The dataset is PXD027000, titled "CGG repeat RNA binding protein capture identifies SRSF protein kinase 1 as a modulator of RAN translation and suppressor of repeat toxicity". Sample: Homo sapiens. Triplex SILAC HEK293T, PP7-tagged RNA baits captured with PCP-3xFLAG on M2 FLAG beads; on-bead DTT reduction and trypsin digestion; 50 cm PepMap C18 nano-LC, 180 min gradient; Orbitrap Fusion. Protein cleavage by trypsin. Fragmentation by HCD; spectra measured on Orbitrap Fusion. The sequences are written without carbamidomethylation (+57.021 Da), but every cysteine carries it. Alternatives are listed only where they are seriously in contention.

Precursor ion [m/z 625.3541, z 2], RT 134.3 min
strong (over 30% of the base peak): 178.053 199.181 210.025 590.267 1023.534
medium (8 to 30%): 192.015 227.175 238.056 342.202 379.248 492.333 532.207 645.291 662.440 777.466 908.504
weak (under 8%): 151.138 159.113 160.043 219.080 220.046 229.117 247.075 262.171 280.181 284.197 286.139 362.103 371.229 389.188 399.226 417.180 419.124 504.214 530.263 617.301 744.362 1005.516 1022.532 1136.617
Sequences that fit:
* LLDMDGIIVEK(+4), near certain
Chemical formula: C55H92[2H]4N12O18S; Share of listed intensity explained: 49%; Species: Homo sapiens
Assignments: 1023.534: y9, 199.181: a2, 342.202: b3, 908.504: y8, 777.466: y7, 662.440: y6, 492.333: y4, 379.248: y3, 227.175: b2, 645.291: b6, 1136.617: y10, 419.124: internal DMDG, 280.181: y2, 286.139: internal DGI, 262.171: y2-H2O, 399.226: internal DGII, 229.117: internal LD, 617.301: a6, 151.138: y1, 284.197: internal GII, 219.080: internal DM-CO, 247.075: internal DM, 417.180: internal MDGI, 1005.516: y9-H2O, 362.103: internal DMD